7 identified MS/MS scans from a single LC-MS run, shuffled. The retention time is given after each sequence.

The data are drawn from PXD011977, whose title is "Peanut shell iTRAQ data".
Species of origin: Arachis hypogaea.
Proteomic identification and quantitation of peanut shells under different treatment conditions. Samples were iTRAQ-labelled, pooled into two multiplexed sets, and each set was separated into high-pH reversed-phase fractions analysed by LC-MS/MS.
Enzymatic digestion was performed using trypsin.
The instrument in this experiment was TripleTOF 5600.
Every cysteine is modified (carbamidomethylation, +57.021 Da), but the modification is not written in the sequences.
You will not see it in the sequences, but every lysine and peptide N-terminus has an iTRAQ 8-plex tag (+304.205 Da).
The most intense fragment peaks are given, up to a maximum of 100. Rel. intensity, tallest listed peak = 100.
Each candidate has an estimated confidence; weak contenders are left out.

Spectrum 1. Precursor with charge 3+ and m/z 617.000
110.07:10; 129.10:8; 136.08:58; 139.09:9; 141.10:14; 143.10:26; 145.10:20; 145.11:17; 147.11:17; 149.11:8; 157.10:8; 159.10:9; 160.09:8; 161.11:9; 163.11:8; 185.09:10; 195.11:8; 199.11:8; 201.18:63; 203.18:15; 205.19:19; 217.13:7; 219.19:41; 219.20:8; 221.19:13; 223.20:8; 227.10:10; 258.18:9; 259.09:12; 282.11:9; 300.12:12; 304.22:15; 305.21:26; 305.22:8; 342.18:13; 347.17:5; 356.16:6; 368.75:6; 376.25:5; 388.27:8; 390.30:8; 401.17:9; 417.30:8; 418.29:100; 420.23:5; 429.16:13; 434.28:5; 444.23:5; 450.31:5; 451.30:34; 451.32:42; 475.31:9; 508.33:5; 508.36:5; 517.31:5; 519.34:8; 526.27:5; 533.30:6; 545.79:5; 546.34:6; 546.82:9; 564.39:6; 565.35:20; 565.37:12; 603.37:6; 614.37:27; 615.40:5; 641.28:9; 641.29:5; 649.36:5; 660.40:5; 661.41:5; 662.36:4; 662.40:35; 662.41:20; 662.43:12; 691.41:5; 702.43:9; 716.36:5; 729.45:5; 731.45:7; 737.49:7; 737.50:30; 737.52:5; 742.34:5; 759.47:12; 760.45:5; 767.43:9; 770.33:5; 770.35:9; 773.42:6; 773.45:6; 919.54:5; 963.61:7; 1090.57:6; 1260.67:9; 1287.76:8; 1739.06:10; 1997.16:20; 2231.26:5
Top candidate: LPPFPSDEPGGK [0.99]
Peak annotations: y1 = 451.32; y2 = 508.33; y3 = 565.37; y4 = 662.41; y8 = 1090.57; y8 2+ = 545.79; y11 2+ = 716.36; b1 = 418.29; b4 = 759.47; y1-NH3 = 434.28; y5-H2O = 773.45; a1 = 390.30; tag ion = 305.21
Recorded at 21.0 min

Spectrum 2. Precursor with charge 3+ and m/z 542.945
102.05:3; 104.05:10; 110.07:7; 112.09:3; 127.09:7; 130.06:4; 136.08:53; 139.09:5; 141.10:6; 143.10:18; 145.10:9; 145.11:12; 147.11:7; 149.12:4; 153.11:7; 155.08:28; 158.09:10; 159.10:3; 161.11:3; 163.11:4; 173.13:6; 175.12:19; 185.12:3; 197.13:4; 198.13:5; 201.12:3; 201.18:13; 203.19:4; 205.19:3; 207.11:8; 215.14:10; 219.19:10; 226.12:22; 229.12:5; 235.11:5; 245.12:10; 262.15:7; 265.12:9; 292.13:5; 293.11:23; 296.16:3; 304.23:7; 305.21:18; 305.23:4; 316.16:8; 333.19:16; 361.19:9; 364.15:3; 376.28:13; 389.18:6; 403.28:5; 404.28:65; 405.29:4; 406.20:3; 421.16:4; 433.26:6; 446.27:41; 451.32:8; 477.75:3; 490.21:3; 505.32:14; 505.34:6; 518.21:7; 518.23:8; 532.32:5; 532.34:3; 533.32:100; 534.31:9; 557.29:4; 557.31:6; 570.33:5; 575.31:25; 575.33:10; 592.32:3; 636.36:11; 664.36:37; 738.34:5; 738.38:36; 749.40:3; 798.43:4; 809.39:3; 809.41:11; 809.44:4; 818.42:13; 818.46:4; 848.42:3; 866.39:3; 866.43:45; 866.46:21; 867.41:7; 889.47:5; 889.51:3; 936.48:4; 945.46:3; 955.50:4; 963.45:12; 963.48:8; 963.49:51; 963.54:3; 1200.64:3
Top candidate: VEMPGAYEIASR [0.99]
Peak annotations: y1 = 175.12; y2 = 262.15; y3 = 333.19; y4 = 446.27; y5 = 575.31; y6 = 738.38; y7 = 809.41; y8 = 866.43; y9 = 963.49; b1 = 404.28; b2 = 533.32; b3 = 664.36; b5 = 818.42; b6 = 889.47; y1-NH3 = 158.09; y2-NH3 = 245.12; y3-NH3 = 316.16; y5-H2O = 557.31; y8-H2O = 848.42; y9-H2O = 945.46; a1 = 376.28; a2 = 505.32; a3 = 636.36; internal-PG-CO = 127.09; internal-PG = 155.08; internal-IA = 185.12; internal-AY-CO = 207.11; internal-PGA = 226.12; internal-AY = 235.11; internal-YE-CO = 265.12; internal-GAY = 292.13; internal-YE = 293.11; internal-AYE = 364.15; internal-PGAY = 389.18; internal-YEI = 406.20; internal-PGAYE = 518.23; imm(E) = 102.05; imm(M) = 104.05; imm(R-NH3) = 112.09; imm(Y) = 136.08; tag ion = 305.21
Recorded at 21.5 min

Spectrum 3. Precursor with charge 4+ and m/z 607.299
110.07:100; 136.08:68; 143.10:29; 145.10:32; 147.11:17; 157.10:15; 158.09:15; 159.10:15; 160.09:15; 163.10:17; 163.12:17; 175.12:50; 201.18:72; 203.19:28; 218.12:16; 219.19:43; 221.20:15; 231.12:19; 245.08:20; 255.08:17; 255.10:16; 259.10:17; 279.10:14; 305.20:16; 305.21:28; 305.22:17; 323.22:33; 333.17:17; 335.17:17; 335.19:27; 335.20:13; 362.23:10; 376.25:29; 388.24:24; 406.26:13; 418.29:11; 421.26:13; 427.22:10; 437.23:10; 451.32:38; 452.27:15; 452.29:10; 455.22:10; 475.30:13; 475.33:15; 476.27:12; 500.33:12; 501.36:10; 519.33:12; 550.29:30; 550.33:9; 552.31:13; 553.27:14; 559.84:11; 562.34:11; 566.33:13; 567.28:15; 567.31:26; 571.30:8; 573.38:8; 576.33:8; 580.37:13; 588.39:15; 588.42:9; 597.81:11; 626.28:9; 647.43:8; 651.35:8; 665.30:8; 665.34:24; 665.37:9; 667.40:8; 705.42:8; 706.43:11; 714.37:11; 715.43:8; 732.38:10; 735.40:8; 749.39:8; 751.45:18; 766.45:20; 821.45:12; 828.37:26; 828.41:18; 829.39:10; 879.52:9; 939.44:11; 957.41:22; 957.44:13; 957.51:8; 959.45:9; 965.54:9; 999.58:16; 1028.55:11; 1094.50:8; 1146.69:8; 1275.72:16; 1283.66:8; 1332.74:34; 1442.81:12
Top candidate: FDKFEGHEYDEFVR [0.99]
Peak annotations: y1 = 175.12; y3 = 421.26; y4 = 550.29; y5 = 665.34; y5 2+ = 333.17; y6 = 828.37; y7 = 957.44; y8 = 1094.50; b1 = 452.29; b2 = 567.31; b3 = 999.58; b3 2+ = 500.33; b4 = 1146.69; b5 = 1275.72; b6 = 1332.74; b7 2+ = 735.40; y1-NH3 = 158.09; y7-H2O = 939.44; y9-H2O 2+ = 567.28; internal-KFEG = 766.45; imm(H) = 110.07; imm(Y) = 136.08; tag ion = 305.21
Recorded at 26.4 min

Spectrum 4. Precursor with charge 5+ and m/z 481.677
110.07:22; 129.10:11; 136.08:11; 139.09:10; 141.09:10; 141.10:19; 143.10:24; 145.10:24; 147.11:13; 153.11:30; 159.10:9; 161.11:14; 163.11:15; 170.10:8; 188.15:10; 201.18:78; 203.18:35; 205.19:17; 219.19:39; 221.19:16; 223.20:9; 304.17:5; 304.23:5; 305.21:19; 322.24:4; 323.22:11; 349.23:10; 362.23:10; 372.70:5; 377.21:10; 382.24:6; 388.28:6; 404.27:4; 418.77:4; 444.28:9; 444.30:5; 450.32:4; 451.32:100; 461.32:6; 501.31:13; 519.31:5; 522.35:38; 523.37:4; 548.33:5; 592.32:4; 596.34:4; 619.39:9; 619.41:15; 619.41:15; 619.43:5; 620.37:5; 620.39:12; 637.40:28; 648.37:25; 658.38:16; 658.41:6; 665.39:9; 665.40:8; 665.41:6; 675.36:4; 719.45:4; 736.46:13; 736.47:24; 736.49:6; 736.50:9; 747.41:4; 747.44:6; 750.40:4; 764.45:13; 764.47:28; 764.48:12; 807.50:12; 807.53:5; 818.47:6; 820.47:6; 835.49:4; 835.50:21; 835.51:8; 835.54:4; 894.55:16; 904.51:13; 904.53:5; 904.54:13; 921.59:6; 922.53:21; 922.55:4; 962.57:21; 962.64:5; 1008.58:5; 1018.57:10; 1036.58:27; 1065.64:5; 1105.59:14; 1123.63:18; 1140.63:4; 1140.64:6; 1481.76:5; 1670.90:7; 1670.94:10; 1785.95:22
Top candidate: RGFVASNSKDDPAK [0.99]
Peak annotations: y1 = 451.32; y2 = 522.35; y3 = 619.41; b1 = 461.32; b3 = 665.40; b4 = 764.47; b5 = 835.51; b6 = 922.53; b7 = 1036.58; b8 = 1123.63; b9 3+ = 519.31; b10 = 1670.94; b11 = 1785.95; b2-NH3 = 501.31; b3-NH3 = 648.37; b4-NH3 = 747.44; b5-NH3 = 818.47; b6-H2O = 904.53; b7-H2O = 1018.57; b8-H2O = 1105.59; a3 = 637.40; a4 = 736.47; a6 = 894.55; a7 = 1008.58; internal-GFV = 304.17; internal-SKDD = 750.40; tag ion = 305.21
Recorded at 5.8 min

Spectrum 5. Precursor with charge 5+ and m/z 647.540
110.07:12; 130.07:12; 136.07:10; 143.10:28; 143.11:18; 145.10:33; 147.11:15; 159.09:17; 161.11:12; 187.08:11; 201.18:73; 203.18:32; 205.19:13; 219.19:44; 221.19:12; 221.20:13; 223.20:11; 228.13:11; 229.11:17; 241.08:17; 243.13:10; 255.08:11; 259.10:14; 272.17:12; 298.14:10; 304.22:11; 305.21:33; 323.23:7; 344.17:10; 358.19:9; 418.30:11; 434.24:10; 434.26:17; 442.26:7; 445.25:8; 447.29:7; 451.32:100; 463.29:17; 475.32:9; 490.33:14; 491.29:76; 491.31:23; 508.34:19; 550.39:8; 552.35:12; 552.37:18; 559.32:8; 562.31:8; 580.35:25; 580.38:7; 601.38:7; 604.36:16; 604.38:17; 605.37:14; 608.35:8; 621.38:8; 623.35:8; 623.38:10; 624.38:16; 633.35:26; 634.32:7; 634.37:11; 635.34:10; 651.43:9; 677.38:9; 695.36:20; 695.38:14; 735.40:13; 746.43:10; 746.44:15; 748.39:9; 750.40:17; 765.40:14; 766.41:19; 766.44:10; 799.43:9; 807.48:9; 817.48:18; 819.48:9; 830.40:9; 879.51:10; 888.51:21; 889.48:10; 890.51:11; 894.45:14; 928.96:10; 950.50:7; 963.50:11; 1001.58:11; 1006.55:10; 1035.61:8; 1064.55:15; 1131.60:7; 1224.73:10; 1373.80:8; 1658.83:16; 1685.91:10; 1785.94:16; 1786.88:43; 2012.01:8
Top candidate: WIMGKEEDGSDSLAVQLADEK [0.99]
Peak annotations: y1 = 451.32; y2 = 580.35; y3 = 695.38; y4 = 766.41; y5 = 879.51; b1 = 491.29; b2 = 604.38; b3 = 735.40; b5 = 1224.73; b6 2+ = 677.38; b8 2+ = 799.43; b11 2+ = 928.96; b14 2+ = 1064.55; y4-H2O = 748.39; b5-NH3 2+ = 604.36; b12-H2O 2+ = 963.50; a1 = 463.29; internal-MGKE = 750.40; imm(W) = 159.09; tag ion = 305.21
Recorded at 36.3 min

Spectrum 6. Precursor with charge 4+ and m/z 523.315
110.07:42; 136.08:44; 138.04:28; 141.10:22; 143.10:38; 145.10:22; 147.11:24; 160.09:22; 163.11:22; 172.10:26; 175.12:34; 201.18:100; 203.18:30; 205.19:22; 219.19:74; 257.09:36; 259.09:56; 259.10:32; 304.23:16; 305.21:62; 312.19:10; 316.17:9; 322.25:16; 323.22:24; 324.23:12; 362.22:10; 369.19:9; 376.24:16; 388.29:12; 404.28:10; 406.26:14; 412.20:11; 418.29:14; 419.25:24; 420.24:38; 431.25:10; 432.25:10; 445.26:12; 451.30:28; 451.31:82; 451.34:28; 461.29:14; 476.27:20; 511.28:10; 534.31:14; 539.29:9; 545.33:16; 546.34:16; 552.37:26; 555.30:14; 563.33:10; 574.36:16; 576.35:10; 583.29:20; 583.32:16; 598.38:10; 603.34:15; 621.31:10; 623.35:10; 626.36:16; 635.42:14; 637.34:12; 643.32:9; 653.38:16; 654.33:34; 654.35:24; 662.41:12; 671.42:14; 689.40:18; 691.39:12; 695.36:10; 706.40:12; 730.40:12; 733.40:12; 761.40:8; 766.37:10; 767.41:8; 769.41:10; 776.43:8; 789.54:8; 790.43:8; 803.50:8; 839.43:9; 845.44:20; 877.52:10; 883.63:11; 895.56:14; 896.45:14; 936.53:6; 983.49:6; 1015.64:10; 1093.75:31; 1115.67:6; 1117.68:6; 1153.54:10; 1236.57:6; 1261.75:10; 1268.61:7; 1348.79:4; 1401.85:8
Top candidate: DYAIETPLKK [0.99]
Peak annotations: y1 = 451.31; y2 = 883.63; y4 = 1093.75; y6 2+ = 662.41; b1 = 420.24; b2 = 583.29; b3 = 654.33; b4 = 767.41; b5 = 896.45; a2 = 555.30; a3 = 626.36; imm(Y) = 136.08; tag ion = 305.21
Recorded at 15.6 min

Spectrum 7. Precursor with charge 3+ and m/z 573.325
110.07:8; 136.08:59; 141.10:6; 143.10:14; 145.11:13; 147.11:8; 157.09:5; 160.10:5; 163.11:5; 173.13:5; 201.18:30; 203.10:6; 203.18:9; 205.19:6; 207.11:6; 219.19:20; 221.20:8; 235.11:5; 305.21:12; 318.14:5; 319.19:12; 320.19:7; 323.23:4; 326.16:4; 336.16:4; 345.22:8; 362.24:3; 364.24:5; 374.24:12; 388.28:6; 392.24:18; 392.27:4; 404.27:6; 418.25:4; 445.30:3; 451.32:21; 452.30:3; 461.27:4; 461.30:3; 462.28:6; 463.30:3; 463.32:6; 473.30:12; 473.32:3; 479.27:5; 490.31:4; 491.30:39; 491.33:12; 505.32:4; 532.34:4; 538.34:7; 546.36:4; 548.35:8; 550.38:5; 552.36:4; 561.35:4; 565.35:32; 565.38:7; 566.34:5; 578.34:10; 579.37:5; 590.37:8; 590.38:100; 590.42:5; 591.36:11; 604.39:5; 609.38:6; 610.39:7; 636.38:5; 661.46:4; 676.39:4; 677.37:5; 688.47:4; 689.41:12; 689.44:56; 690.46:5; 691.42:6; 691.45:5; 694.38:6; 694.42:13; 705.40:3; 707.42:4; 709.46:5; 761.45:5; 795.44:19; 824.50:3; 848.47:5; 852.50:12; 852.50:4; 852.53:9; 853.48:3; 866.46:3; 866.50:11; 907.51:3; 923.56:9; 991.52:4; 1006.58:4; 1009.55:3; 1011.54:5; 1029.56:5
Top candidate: SVVVYATENK [0.99]
Peak annotations: y1 = 451.32; y2 = 565.35; y3 = 694.42; y4 = 795.44; y5 = 866.50; y6 = 1029.56; b1 = 392.24; b2 = 491.30; b3 = 590.38; b4 = 689.44; b5 = 852.50; b6 = 923.56; y2-NH3 = 548.35; y3-H2O = 676.39; y3-NH3 = 677.37; y5-H2O = 848.47; y6-H2O = 1011.54; b2-H2O = 473.30; b7-H2O = 1006.58; a1 = 364.24; a2 = 463.32; internal-YA-CO = 207.11; internal-YA = 235.11; internal-VVVY = 461.27; imm(Y) = 136.08; tag ion = 305.21
Recorded at 16.3 min